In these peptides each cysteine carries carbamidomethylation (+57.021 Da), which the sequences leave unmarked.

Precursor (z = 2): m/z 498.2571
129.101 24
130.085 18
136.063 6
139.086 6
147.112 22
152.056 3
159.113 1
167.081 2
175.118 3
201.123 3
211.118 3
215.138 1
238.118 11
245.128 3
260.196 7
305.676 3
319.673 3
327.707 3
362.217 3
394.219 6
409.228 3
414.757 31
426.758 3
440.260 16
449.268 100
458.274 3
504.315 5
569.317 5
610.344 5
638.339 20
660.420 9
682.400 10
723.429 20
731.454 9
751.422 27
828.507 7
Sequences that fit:
1. S[Phospho]PARPFLK [confident]
Theoretical neutral mass: 994.5001 Da
Share of listed intensity explained: 79%
Bond coverage: 6 of 7
Precursor neutral mass: 994.500 Da
Peptide ends: one end was not made by the enzyme
Stretches of unproven order: P5-F6
Assignments:
* 147.112 = y1 +K
* 260.196 = y2 +L
* 504.315 = y4 +PF
* 660.420 = y5 +R
* 731.454 = y6 +A
* 828.507 = y7 +P
* 414.757 = y7++
* 129.101 = y1-H2O
* 130.085 = y1-NH3
* 167.081 = b2-H3PO4
* 238.118 = b3-H3PO4
* 394.219 = b4-H3PO4
* 638.339 = b6-H3PO4
* 319.673 = b6-H3PO4++
* 751.422 = b7-H3PO4
* 449.268 = precursor-H3PO4++
* 245.128 = internal PF
* 569.317 = internal PARPF
* 682.400 = internal PARPFL

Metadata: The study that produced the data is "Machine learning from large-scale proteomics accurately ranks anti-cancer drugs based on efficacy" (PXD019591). The origin of the sample is Homo sapiens. Conditions of this sample: material: cancer cell line. Protease used: trypsin. Data acquired on Q Exactive Plus.